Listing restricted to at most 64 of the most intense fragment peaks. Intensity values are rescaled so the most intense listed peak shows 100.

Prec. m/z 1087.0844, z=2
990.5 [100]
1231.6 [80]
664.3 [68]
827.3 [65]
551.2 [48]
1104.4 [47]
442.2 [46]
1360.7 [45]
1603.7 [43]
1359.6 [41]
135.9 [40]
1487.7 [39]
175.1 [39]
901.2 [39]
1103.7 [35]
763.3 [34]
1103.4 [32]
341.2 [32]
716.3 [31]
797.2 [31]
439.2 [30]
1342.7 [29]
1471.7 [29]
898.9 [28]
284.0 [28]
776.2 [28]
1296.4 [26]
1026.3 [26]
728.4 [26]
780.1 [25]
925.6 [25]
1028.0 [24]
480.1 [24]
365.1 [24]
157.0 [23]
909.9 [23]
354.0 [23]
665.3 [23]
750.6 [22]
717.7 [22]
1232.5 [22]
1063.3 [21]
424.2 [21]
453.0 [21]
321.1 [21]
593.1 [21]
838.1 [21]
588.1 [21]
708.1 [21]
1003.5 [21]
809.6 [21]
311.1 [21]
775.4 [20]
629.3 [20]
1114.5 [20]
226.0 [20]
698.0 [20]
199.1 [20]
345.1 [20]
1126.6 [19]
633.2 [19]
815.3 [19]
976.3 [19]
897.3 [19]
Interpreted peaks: immonium Y (135.9) | y1-H2O (157.0) | y1 (175.1) | a2 (199.1) | y2-NH3 (321.1) | b3 (341.2) | b4-H2O (424.2) | b4 (442.2) | y4 (480.1) | y5 (551.2) | y6 (664.3) | y6 isotope (665.3) | y7 (763.3) | b7-NH3 (797.2) | y9 (990.5) | y10 (1103.7) | y11 (1231.6) | y11 isotope (1232.5) | y12-NH3 (1342.7) | y12 (1359.6) | y13 (1487.7)
Assignment: LINTEDQQQLNLVIAAAYR
Estimated confidence: 0.99
Calculated mass: 2172.1539 Da | Error: +0.2 ppm | Share of listed intensity explained: 42% | Bonds covered: 12 of 18 | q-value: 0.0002 | Protein match: Phycobiliprotein ApcE (Tery_2210, Q112Y5) | Location: 742-760 | Protein's organism: Trichodesmium erythraeum | Neutral mass: 2172.154 Da | Stretches of unproven order: L1-N3, E5-D6, N11-L12, A16-Y18

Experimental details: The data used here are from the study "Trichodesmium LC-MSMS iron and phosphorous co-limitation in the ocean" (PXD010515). Material from Trichodesmium erythraeum IMS101 was analysed. Sample conditions: strain: IMS101. Peptides were generated by digestion with trypsin. Analysis was carried out on Orbitrap Fusion. Fragment tolerance: 0.5 m/z.